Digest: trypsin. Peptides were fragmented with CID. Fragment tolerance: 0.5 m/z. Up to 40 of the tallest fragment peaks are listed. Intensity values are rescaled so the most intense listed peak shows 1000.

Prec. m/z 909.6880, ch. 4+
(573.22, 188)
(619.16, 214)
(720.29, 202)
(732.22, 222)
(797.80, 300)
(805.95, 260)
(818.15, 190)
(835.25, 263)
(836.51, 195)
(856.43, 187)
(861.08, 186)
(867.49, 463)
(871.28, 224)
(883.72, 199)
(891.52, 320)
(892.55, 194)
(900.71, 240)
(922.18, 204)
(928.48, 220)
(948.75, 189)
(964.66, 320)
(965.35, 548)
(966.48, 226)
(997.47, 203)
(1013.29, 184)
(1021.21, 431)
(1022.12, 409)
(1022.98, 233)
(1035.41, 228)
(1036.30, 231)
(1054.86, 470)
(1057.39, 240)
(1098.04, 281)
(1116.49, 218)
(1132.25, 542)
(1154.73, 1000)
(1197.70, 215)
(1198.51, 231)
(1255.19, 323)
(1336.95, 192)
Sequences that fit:
1. KIEFEQFLPMMQAISN[+0.9840]N[+0.9840]KDQGGYEDFVEGLR, probability 20%
2. KIEFEQFLPMMQAISN[+0.9840]NKDQ[+0.9840]GGYEDFVEGLR, probability 15%
3. KIEFEQFLPMMQAISNN[+0.9840]KDQ[+0.9840]GGYEDFVEGLR, probability 15%
4. KIEFEQFLPMMQAISN[+0.9840]NKDQGGYEDFVEGLR picked at isotope +1, probability 15%
Explained peaks, taking the likeliest candidate:
1154.73	b30+++
965.35	y17++
1132.25	y29+++ or b9
1054.86	b27+++
1255.19	b22++
891.52	b23+++
797.80	b13++
1098.04	b28+++
835.25	y7
1057.39	y19++
1198.51	b20++
1035.41	b8
922.18	b7 or y16++
720.29	y6
1336.95	b23++
818.15	b21+++ or y7-NH3
573.22	y5